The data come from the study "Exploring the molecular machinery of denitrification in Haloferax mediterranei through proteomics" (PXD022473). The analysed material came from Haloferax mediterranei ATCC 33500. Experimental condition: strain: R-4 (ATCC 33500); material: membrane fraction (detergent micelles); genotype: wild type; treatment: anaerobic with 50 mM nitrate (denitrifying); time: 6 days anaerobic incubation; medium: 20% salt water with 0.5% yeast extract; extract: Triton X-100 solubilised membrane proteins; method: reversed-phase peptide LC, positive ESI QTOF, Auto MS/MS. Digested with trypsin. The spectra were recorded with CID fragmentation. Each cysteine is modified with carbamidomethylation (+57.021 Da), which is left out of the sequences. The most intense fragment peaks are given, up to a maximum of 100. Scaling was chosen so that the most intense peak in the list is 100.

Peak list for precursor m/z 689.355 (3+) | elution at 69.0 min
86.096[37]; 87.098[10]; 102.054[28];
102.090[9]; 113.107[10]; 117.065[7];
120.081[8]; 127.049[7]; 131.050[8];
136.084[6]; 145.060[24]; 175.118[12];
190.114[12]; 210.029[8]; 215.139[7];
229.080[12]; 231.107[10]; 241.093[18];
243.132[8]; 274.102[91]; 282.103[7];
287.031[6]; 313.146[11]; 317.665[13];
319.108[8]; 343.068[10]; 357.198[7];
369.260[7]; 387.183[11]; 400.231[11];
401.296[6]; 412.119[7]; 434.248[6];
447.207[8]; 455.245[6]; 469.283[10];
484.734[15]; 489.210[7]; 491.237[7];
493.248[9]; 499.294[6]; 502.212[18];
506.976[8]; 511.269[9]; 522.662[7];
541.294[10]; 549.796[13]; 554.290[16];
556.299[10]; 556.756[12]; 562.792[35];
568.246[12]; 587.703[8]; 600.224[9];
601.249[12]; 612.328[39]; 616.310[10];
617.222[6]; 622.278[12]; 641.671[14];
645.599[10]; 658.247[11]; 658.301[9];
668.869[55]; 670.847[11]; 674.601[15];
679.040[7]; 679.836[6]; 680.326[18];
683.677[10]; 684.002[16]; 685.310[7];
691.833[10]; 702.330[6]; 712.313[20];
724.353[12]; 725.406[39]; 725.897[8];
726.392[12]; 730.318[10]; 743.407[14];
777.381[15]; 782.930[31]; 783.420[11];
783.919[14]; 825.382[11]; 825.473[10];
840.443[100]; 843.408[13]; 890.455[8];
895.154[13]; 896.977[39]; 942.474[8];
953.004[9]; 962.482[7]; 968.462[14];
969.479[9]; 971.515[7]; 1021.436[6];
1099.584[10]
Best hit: SGELDDLLVRPNEEVAPGR
Certainty: very strong, 99%
Also possible: -
Modifications: none
Elemental formula: C87H144N26O32
Matched intensity: 52%
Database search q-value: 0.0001
From protein: Photosystem reaction center subunit H (HFX_2057, I3R689)
Protein positions: 34-52
Taxon: Haloferax mediterranei
Measured neutral mass: 2065.043 Da
Annotated peaks: 86.096 imm L/I; 102.054 imm E; 117.065 a2+; 127.049 b2-H2O+; 145.060 b2+; 175.118 y1+; 215.139 int. EL-CO; 243.132 int. EL; 274.102 b3+; 369.260 int. LVR; 387.183 b4+; 400.231 y4+; 499.294 y5+; 502.212 b5+; 549.796 b10++; 554.290 y10-NH3++; 562.792 y10++; 612.328 y11++; 668.869 y12++; 683.677 precursor-NH3+++; 702.330 a7+; 712.313 b7-H2O+; 725.406 y13++; 730.318 b7+; 782.930 y14++; 840.443 y15++; 843.408 b8+; 896.977 y16++; 942.474 b9+; 953.004 y17-NH3++; 968.462 y9+